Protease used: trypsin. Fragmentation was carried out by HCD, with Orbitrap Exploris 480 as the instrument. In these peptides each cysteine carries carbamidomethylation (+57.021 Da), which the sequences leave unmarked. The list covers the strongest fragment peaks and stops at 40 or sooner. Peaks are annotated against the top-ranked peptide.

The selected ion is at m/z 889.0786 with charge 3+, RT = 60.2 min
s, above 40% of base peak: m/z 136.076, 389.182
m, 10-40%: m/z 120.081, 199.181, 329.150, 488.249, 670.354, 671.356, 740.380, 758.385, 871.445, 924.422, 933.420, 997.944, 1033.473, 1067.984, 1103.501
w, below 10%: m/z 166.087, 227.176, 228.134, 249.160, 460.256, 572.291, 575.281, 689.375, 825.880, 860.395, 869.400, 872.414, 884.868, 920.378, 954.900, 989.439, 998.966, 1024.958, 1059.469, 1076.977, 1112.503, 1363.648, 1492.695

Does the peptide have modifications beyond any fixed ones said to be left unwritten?
None to report.

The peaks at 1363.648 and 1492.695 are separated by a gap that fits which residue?
The gap comes to 129.047. The residue that fits is glutamate (E), residue mass 129.043.

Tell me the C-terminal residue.
Phenylalanine, i.e. F.

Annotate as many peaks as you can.
120.081 (imm(F)), 136.076 (imm(Y)), 166.087 (y1), 199.181 (a2), 227.176 (b2), 228.134 (int(LN)), 329.150 (y2), 825.880 (b15^2), 860.395 (b16-H2O^2), 869.400 (b16^2), 924.422 (b17-H2O^2), 933.420 (b17^2), 989.439 (b18-NH3^2), 997.944 (b18^2), 1024.958 (b19-NH3^2), 1033.473 (b19^2), 1067.984 (b20-H2O^2), 1076.977 (b20^2), 1103.501 (b21-H2O^2), 1112.503 (b21^2), 1363.648 (b12), 1492.695 (b13)

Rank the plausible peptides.
LLNEASTTHHCVETGSQEASAIYF
Confidence: almost certain

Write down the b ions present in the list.
b2, b12, b13, b15, b16, b17, b18, b19, b20 and b21.

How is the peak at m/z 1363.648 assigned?
The ion at m/z 1363.648 is b12, corresponding to the first 12 residues (LLNEASTTHHCV), charge 1+.

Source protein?
Acyl-coenzyme A synthetase ACSM2A, mitochondrial (ACSM2A, Q08AH3), residues 197 to 220 (not unique: other genes encoding it, 1).